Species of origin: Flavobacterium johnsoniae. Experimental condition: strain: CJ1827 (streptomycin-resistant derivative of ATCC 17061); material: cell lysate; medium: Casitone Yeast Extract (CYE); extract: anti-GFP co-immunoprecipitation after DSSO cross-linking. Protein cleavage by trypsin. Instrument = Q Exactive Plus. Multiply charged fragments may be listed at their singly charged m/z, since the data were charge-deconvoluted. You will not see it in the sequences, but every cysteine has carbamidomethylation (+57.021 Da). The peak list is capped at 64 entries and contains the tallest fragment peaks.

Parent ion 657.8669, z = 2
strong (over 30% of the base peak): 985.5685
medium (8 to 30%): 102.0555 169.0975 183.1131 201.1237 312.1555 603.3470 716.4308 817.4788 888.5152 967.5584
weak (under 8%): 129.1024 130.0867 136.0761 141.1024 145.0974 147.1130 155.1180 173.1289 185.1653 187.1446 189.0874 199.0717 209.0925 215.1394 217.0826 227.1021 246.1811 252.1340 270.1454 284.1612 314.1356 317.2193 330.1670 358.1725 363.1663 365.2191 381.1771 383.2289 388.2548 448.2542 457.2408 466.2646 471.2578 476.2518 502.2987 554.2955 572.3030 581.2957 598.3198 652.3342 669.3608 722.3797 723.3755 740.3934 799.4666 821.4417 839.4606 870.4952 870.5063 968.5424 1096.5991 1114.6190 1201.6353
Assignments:
* 147.1130 = y1 +K
* 246.1811 = y2 +V
* 317.2193 = y3 +A
* 817.4788 = y9
* 888.5152 = y10 +A
* 985.5685 = y11 +P
* 1201.6353 = y13 +TD
* 215.1394 = b2 +IT
* 330.1670 = b3 +D
* 129.1024 = y1-H2O
* 130.0867 = y1-NH3
* 799.4666 = y9-H2O
* 870.5063 = y10-H2O
* 967.5584 = y11-H2O
* 968.5424 = y11-NH3
* 312.1555 = b3-H2O
* 187.1446 = a2
* 141.1024 = int(PA-CO)
* 169.0975 = int(PA)
* 189.0874 = int(TD-CO)
* 199.0717 = int(TD-H2O)
* 217.0826 = int(TD)
* 314.1356 = int(TDP)
Candidates, best first:
1. ITDPAASASALAVK (75%)